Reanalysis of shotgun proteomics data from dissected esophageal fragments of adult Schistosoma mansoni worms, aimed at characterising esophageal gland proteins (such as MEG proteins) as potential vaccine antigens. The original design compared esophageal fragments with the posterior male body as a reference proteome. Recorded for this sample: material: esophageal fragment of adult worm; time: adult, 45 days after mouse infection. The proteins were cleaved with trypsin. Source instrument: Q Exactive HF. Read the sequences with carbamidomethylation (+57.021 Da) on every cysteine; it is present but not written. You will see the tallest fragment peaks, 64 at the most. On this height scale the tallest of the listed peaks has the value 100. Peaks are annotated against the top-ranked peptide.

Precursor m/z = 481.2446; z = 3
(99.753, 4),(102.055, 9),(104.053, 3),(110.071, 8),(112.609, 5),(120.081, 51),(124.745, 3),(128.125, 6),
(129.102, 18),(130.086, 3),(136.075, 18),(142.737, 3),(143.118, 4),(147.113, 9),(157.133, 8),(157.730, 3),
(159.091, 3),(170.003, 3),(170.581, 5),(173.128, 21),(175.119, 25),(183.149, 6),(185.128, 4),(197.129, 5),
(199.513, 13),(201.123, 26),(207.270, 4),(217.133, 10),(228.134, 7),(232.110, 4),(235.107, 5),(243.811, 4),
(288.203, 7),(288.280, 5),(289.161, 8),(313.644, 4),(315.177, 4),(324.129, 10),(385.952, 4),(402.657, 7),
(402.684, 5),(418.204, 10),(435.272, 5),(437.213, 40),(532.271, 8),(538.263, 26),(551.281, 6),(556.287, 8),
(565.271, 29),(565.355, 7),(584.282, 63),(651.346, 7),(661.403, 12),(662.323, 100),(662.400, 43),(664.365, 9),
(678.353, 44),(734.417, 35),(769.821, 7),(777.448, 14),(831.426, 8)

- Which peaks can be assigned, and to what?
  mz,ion
175.119,y_1 +R
289.161,y_3 +GG
418.204,y_4 +E
565.271,y_5 +F
662.323,y_6 +P
324.129,b_3 +AHD
437.213,b_4 +I
584.282,b_5 +F
556.287,a_5
197.129,PV internal
102.055,immonium E
110.071,immonium H
120.081,immonium F

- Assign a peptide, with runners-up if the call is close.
  AHDIFPVPFEGGR - 99%

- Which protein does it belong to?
  Putative mitochondrial import receptor subunit tom40 (G4VRE1), residues 42 to 54.

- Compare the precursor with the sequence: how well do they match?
  We calculate m/z 481.2456, so the error is -2.1 ppm.

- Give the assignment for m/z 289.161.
  The ion observed at m/z 289.161 is y_3. It represents the last 3 residues (GGR), charge 1+.

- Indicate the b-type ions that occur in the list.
  b3, b4 and b5.